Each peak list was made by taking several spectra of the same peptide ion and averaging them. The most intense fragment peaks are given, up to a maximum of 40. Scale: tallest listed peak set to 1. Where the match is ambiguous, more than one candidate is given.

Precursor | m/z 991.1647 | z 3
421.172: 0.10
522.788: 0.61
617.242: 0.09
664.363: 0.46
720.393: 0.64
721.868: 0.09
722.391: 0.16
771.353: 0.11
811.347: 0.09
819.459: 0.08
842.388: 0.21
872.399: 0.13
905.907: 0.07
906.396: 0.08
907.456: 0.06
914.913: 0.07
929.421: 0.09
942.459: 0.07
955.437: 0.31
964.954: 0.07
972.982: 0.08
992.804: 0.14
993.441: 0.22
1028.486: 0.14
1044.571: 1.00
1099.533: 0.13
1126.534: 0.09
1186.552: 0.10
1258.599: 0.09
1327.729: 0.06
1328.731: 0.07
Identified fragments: 1044.571 (y9), 720.393 (y6), 522.788 (y9 2+), 664.363 (y12 2+), 842.388 (b8), 1028.486 (b10), 1099.533 (b11), 771.353 (b7), 1186.552 (b12), 721.868 (y13 2+), 929.421 (b9), 819.459 (y7), 1328.731 (y12 M+1), 1327.729 (y12)
Suggested sequence: YAPPDNLASVASASGQDPSVPQVPYLTAR
Probability: 90%
PTMs: none | Formula: C131H203N35O44 | Calculated monoisotopic mass: 2970.4723 Da | Matched intensity: 66%

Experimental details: The origin of the sample is Zea mays. Tandem mass spectra were obtained by CID.